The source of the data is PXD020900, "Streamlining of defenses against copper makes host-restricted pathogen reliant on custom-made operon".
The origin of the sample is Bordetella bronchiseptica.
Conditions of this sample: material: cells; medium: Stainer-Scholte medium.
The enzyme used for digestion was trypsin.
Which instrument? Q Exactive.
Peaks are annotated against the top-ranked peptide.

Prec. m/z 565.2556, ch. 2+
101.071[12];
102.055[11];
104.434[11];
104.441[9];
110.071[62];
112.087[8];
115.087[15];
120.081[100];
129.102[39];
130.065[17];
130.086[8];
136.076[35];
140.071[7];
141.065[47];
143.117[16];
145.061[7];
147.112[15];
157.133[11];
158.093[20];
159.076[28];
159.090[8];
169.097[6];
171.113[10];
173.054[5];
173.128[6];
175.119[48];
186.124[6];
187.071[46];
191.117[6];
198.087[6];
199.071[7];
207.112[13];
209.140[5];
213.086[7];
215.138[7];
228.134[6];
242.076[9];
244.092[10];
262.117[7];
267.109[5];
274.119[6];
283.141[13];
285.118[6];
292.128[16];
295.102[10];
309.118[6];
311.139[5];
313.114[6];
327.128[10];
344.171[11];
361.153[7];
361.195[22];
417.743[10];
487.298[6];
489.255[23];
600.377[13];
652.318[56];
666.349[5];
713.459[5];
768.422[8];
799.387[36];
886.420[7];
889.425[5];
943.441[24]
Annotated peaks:
mz,ion
175.119,y1
361.195,y2
489.255,y3
652.318,y4
799.387,y5
886.420,y6
943.441,y7
187.071,b2
244.092,b3
158.093,y1-NH3
344.171,y2-NH3
313.114,b4-H2O
159.076,a2
145.061,internal GS
173.054,internal DG
283.141,internal FY-CO
292.128,internal YQ
311.139,internal FY
101.071,immonium Q
112.087,immonium R-NH3
120.081,immonium F
136.076,immonium Y
159.090,immonium W
Suggested sequence: ADGSFYQWR (0.99)
Elemental formula: C52H68N14O15 | Calculated monoisotopic mass: 1128.4989 Da | Bond coverage: 7 of 8 | Source protein: D-amino acid dehydrogenase (dadA, Q7WI07) | Residues: 79-87 | Species: Bordetella bronchiseptica | Observed mass: 1128.497 Da